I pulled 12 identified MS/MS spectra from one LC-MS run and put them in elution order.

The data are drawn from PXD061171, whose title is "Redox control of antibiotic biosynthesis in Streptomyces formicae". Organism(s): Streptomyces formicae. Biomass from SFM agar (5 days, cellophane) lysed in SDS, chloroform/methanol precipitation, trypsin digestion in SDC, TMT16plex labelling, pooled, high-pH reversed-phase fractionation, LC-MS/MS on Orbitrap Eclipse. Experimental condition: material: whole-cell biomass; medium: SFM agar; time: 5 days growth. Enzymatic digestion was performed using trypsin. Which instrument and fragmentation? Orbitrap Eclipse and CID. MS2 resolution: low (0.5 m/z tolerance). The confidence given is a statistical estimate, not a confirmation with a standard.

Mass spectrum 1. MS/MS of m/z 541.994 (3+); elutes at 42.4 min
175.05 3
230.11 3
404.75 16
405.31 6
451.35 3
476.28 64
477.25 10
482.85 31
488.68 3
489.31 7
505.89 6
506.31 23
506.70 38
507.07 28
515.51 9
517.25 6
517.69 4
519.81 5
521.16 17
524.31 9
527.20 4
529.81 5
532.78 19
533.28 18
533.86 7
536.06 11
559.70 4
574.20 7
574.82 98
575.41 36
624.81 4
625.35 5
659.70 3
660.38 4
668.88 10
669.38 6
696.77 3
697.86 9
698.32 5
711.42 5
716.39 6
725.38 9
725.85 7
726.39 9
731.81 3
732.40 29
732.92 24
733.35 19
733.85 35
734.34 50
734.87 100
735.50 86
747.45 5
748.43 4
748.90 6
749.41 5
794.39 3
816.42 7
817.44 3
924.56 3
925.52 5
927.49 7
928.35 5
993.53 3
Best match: (+304.21)-AK(+304.21)PQDTSIR (near certain)
Molecular formula: C58[13C]14H124N16[15N]4O21 | Explained intensity: 24% | Observed mass: 1622.960 Da | Residues whose order the peaks leave open: A1-K2, P3-D5, T6-S7
Annotation:
* 175.05 = y1
* 404.75 = b2^2
* 476.28 = y4
* 477.25 = y4 isotope
* 536.06 = prec-H2O^3
* 574.82 = b5^2
* 668.88 = b7^2
* 725.38 = b8^2
* 816.42 = y7
* 817.44 = y7 isotope

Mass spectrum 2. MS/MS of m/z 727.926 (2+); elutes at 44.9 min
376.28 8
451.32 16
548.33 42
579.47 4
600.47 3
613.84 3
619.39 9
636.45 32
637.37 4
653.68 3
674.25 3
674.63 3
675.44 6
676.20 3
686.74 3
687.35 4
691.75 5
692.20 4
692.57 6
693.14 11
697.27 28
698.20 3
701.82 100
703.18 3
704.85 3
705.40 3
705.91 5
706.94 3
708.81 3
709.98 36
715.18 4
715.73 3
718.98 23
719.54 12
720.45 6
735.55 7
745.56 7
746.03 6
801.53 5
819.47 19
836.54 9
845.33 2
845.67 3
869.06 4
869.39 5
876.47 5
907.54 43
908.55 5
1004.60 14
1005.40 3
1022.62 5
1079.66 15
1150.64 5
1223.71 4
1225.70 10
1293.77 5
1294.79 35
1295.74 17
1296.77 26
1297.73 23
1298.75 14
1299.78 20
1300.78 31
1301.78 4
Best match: (+304.21)-AGDATVGQK(+304.21) (near certain)
Molecular formula: C50[13C]14H109N13[15N]4O20 | Explained intensity: 36% | Observed mass: 1453.837 Da | Residues whose order the peaks leave open: none
Annotation:
* 376.28 = b1
* 451.32 = y1
* 548.33 = b3
* 579.47 = y2
* 619.39 = b4
* 636.45 = y3
* 637.37 = y3 isotope
* 718.98 = prec-H2O^2
* 720.45 = b5
* 735.55 = y4
* 801.53 = b6-H2O
* 819.47 = b6
* 836.54 = y5
* 876.47 = b7
* 907.54 = y6
* 908.55 = y6 isotope
* 1004.60 = b8
* 1022.62 = y7
* 1079.66 = y8

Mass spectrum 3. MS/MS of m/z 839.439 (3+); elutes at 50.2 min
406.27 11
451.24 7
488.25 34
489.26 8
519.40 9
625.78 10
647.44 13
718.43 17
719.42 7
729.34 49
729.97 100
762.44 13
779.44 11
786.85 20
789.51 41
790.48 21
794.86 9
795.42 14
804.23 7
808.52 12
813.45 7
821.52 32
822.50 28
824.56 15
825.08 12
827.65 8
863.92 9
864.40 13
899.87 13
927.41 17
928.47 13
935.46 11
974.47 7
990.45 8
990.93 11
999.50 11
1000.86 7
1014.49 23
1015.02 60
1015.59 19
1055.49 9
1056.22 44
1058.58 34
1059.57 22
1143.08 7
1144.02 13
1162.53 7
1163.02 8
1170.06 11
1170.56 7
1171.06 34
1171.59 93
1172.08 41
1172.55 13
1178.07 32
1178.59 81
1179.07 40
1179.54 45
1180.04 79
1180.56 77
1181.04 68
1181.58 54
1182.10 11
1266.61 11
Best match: (+304.21)-TIQAAPGDVTSSRPVNEPTDR selected as M+1 (very likely)
Molecular formula: C99[13C]7H176N30[15N]2O38 | Explained intensity: 33% | Observed mass: 2515.295 Da (M+1 peak) | Residues whose order the peaks leave open: P6-G7, V9-S11, S12-R13, P14-E17, P18-D20
Annotation:
* 406.27 = b1
* 488.25 = y4
* 489.26 = y4 isotope
* 519.40 = b2
* 647.44 = b3
* 718.43 = b4
* 719.42 = b4 isotope
* 729.34 = y13^2
* 786.85 = y14^2
* 789.51 = b5
* 790.48 = b5 isotope
* 795.42 = b13^2
* 813.45 = y7-NH3
* 864.40 = y16^2
* 899.87 = y17^2
* 927.41 = y8
* 1015.02 = b17^2
* 1055.49 = y20^2
* 1058.58 = b8
* 1059.57 = b8 isotope
* 1170.56 = y10
* 1171.59 = b20^2

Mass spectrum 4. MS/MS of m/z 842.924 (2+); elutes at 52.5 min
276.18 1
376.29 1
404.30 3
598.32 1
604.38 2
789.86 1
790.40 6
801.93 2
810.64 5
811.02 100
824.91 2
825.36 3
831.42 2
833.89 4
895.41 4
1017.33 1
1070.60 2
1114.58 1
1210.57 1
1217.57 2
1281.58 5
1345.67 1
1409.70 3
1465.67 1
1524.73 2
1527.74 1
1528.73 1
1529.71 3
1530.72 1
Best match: (+304.21)-VAEADEM(+15.99)TLETR (very likely)
Molecular formula: C63[13C]7H118N16[15N]2O27S | Explained intensity: 17% | Observed mass: 1683.833 Da | Residues whose order the peaks leave open: A2-E3, A4-D5, E6-E10, T11-R12
Annotation:
* 276.18 = y2
* 376.29 = a1
* 404.30 = b1
* 604.38 = b3
* 790.40 = b5
* 833.89 = prec-H2O^2
* 895.41 = y7
* 1281.58 = y11
* 1409.70 = b10

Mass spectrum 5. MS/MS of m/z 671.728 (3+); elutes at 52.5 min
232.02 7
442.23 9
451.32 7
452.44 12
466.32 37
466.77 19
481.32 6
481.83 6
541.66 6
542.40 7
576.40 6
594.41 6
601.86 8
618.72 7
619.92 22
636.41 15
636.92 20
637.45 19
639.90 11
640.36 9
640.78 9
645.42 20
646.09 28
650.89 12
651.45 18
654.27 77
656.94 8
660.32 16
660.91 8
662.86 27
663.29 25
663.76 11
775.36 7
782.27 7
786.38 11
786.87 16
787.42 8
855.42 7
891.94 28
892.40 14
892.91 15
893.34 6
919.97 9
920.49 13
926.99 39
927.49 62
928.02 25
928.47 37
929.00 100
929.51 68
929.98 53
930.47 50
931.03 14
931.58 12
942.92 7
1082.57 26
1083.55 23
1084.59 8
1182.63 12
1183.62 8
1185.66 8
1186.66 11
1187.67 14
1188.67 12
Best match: (+304.21)-HGK(+304.21)PPIEVSVEGR (very likely)
Molecular formula: C77[13C]14H151N21[15N]4O25 | Explained intensity: 14% | Observed mass: 2012.162 Da | Residues whose order the peaks leave open: G2-K3, P4-I6, E7-E11
Annotation:
* 232.02 = y2
* 442.23 = b1
* 466.32 = b3^2
* 481.32 = b2-H2O
* 541.66 = y10^2
* 619.92 = b6^2
* 775.36 = y7
* 786.87 = y12^2
* 891.94 = b11^2
* 920.49 = b12^2
* 1082.57 = y10

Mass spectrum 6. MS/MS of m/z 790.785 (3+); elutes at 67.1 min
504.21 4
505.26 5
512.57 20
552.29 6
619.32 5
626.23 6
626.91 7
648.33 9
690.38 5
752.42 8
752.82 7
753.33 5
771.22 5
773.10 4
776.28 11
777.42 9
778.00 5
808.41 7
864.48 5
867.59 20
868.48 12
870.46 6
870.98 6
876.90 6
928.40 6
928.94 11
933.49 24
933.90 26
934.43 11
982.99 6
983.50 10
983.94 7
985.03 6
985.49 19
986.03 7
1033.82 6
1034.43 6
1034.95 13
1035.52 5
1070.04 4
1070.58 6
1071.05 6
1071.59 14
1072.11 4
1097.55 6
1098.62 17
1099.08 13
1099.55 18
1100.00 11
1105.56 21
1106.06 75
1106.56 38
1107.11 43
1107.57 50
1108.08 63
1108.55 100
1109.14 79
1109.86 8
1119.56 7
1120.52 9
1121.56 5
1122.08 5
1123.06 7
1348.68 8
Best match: (+304.21)-TVNAAGATEVERPAALLVQR (very likely)
Molecular formula: C96[13C]7H177N29[15N]2O32 | Explained intensity: 19% | Observed mass: 2369.333 Da | Residues whose order the peaks leave open: A5-E9, V10-R12, P13-L16
Annotation:
* 505.26 = b2
* 512.57 = y9^2 or y14-H2O^3
* 619.32 = b3
* 690.38 = b4
* 752.42 = b12^2 or y7-H2O
* 867.59 = y8
* 868.48 = y8 isotope
* 928.94 = b16^2
* 933.90 = y18^2
* 983.50 = y19^2
* 985.49 = b17^2
* 1034.95 = b18^2
* 1098.62 = b19^2
* 1119.56 = b9

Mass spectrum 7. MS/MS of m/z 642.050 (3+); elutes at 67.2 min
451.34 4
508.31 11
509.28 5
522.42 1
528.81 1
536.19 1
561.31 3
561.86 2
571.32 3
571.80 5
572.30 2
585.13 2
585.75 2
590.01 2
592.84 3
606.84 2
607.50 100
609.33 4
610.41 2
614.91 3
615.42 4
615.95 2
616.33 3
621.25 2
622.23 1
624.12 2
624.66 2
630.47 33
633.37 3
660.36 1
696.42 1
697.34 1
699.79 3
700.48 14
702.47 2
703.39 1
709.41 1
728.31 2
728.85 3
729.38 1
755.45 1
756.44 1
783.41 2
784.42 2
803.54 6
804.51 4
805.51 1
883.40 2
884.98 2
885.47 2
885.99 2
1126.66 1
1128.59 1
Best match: (+304.21)-NIGITPQISSTGK(+304.21) (very likely)
Molecular formula: C72[13C]14H148N18[15N]4O26 | Explained intensity: 14% | Observed mass: 1923.128 Da | Residues whose order the peaks leave open: N1-T5, P6-S9
Annotation:
* 451.34 = y1
* 508.31 = y2
* 509.28 = y2 isotope
* 609.33 = y3
* 610.41 = y3 isotope
* 614.91 = b9^2
* 803.54 = b5
* 804.51 = b5 isotope

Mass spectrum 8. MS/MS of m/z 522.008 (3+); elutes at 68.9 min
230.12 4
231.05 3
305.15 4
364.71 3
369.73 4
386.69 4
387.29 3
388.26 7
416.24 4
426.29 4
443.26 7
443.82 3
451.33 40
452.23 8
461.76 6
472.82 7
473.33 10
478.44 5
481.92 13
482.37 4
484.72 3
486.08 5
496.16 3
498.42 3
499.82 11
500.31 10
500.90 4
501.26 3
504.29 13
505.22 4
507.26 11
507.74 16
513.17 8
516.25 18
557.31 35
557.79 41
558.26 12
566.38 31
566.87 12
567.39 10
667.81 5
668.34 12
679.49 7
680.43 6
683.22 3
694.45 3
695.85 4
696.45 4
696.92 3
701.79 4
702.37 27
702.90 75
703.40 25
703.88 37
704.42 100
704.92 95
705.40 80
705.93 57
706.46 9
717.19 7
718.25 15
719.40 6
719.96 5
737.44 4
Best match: (+304.21)-RLPTILDK(+304.21) (very likely)
Molecular formula: C59[13C]14H128N14[15N]4O18 | Explained intensity: 16% | Observed mass: 1563.002 Da | Residues whose order the peaks leave open: R1-I5
Annotation:
* 451.33 = y1
* 452.23 = y1 isotope
* 499.82 = b6^2
* 516.25 = prec-H2O^3
* 557.79 = b7^2
* 566.38 = y2
* 679.49 = y3

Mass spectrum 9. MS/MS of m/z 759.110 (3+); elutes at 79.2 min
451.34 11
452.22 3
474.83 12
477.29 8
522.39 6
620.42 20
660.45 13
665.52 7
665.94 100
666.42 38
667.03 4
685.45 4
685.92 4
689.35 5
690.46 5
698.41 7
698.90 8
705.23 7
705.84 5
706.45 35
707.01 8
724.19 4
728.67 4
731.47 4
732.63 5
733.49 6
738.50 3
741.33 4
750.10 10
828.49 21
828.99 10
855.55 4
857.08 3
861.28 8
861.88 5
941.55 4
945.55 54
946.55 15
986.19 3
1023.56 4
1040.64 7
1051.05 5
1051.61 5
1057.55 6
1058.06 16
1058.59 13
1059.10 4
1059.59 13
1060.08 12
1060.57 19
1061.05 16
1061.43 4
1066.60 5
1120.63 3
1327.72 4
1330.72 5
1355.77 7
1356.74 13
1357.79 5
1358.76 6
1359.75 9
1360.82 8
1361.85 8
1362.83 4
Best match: (+304.21)-TVDLPDPIGDEVIK(+304.21)R (very likely)
Molecular formula: C89[13C]14H173N21[15N]4O31 | Explained intensity: 37% | Observed mass: 2274.308 Da | Residues whose order the peaks leave open: T1-D3, P5-D6, P7-I8, G9-D10, E11-R15
Annotation:
* 474.83 = y5^2
* 477.29 = a2
* 620.42 = b3
* 665.94 = y9^2
* 733.49 = b4
* 828.49 = y12^2
* 945.55 = b6
* 946.55 = b6 isotope
* 1120.63 = y7
* 1327.72 = b10
* 1330.72 = y9

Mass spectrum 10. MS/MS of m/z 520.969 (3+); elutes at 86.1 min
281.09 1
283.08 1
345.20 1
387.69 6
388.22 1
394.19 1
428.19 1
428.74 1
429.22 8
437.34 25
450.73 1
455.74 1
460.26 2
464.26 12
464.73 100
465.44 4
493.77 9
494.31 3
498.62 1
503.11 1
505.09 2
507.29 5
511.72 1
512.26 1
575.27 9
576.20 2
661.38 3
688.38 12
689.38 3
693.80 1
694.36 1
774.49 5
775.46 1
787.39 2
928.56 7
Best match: (+304.21)-AAVDLVLDDGLR (very likely)
Molecular formula: C62[13C]7H118N16[15N]2O22 | Explained intensity: 36% | Observed mass: 1559.885 Da | Residues whose order the peaks leave open: A1-D4, D8-R12
Annotation:
* 387.69 = b5^2
* 429.22 = b2-H2O
* 437.34 = b6^2
* 493.77 = b7^2
* 575.27 = y5
* 576.20 = y5 isotope
* 661.38 = b4
* 688.38 = y6
* 689.38 = y6 isotope
* 774.49 = b5
* 775.46 = b5 isotope
* 787.39 = y7

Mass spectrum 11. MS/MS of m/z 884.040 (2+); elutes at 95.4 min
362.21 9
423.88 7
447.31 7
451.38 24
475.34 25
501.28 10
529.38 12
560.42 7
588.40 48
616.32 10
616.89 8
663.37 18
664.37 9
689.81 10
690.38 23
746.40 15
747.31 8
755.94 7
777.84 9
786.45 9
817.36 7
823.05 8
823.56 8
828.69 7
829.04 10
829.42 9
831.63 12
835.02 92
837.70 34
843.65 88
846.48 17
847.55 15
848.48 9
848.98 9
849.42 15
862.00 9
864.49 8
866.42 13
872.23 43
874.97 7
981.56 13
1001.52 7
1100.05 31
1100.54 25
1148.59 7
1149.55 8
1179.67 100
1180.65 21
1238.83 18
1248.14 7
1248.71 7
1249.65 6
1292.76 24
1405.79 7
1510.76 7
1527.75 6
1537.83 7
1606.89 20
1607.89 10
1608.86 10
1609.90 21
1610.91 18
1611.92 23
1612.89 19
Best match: (+304.21)-GLLPTPLLEGSPLR (very likely)
Molecular formula: C75[13C]7H140N18[15N]2O22 | Explained intensity: 27% | Observed mass: 1766.065 Da | Residues whose order the peaks leave open: P4-T5, P6-E9, G10-R14
Annotation:
* 362.21 = b1
* 447.31 = a2
* 475.34 = b2
* 529.38 = y5
* 560.42 = a3
* 588.40 = b3
* 786.45 = b5
* 874.97 = prec-H2O^2
* 981.56 = y9
* 1179.67 = y11
* 1180.65 = y11 isotope
* 1238.83 = b9
* 1292.76 = y12
* 1405.79 = y13

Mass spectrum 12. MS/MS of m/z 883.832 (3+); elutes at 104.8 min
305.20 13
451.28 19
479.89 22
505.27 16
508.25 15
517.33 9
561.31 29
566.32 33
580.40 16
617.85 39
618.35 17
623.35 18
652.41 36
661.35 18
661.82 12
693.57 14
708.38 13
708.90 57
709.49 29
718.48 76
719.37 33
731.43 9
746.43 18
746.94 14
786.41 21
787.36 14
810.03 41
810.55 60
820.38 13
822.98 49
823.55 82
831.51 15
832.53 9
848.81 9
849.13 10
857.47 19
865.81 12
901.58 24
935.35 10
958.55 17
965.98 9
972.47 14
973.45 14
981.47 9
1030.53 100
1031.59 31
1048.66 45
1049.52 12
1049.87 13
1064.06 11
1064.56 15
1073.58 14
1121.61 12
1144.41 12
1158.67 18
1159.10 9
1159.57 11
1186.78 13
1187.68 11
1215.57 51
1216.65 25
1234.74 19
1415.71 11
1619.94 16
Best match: (+304.21)-LVDVGLGYLSLGQPLTTLSGGER (near certain)
Molecular formula: C112[13C]7H198N28[15N]2O37 | Explained intensity: 38% | Observed mass: 2648.474 Da | Residues whose order the peaks leave open: L1-V2, D3-V4, G5-L6, S10-L11, P14-L15, S19-R23
Annotation:
* 505.27 = y5
* 517.33 = b2
* 617.85 = b9^2
* 618.35 = y6
* 708.38 = y14^2
* 719.37 = y7
* 731.43 = b4
* 746.43 = b12^2
* 810.55 = b13^2
* 820.38 = y8
* 901.58 = b6
* 958.55 = b7
* 965.98 = b16^2
* 1030.53 = y10
* 1031.59 = y10 isotope
* 1121.61 = b8
* 1158.67 = y11
* 1215.57 = y12
* 1216.65 = y12 isotope
* 1234.74 = b9
* 1415.71 = y14
* 1619.94 = b13